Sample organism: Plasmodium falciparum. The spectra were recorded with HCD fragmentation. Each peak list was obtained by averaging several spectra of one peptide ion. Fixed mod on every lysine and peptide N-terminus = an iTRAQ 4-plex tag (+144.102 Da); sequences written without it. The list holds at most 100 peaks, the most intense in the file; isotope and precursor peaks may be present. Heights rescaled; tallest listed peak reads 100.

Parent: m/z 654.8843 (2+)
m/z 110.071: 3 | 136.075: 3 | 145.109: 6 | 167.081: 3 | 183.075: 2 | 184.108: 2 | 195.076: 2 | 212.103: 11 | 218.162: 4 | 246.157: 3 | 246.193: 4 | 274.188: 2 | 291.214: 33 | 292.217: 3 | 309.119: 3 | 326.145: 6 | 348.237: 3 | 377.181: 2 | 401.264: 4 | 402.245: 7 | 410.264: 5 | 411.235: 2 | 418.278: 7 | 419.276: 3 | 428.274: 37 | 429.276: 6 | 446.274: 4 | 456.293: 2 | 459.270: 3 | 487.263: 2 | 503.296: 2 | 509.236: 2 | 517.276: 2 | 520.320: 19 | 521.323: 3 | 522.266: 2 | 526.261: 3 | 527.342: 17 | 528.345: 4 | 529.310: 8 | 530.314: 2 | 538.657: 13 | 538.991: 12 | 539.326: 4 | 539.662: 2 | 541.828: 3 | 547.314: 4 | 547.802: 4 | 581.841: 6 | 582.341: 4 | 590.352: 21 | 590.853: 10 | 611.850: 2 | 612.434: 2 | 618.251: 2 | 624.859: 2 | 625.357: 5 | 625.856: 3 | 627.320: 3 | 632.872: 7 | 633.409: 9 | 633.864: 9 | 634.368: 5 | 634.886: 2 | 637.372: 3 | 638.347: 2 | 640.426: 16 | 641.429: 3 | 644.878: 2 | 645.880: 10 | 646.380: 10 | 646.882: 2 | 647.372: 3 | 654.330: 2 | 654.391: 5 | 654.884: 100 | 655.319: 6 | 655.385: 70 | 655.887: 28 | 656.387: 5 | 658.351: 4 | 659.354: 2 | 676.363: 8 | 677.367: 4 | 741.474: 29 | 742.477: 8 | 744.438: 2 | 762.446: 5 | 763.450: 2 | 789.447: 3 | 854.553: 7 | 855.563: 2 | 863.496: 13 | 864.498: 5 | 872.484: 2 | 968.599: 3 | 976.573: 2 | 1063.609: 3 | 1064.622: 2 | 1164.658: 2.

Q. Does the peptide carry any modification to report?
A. No reportable modification.

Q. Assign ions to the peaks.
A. tag ion (145.109) | a1 (218.162) | b1 (246.157) | y1-NH3 (274.188) | y1 (291.214) | y1 13C (292.217) | y2-H2O (401.264) | y2-NH3 (402.245) | a3 (418.278) | y2 (419.276) | b3 (446.274) | y3-NH3 (503.296) | y3 (520.320) | y3 13C (521.323) | b4-H2O (529.310) | b4-H2O 13C (530.314) | y4 (633.409) | prec-H2O++ (645.880) | prec-H2O++ 13C (646.380) | prec-H2O++ 13C2 (646.882) | prec++ (654.884) | prec++ 13C (655.385) | prec++ 13C2 (655.887) | prec++ 13C3 (656.387) | b5-H2O (658.351) | b5-H2O 13C (659.354) | b5 (676.363) | b5 13C (677.367) | y5-H2O (744.438) | y5 (762.446) | y5 13C (763.450) | b6 (789.447) | y6 (863.496) | y6 13C (864.498) | b7-H2O (872.484) | y7 (976.573) | y8 (1063.609) | y8 13C (1064.622)

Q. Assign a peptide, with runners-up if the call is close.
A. TSITELTQK
Probability correct: 99%

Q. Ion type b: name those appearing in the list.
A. b1, b3, b5 and b6.

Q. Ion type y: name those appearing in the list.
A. y1, y2, y3, y4, y5, y6, y7 and y8.

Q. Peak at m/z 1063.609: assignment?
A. m/z 1063.609 is y8: the last 8 residues (SITELTQK), charge 1+.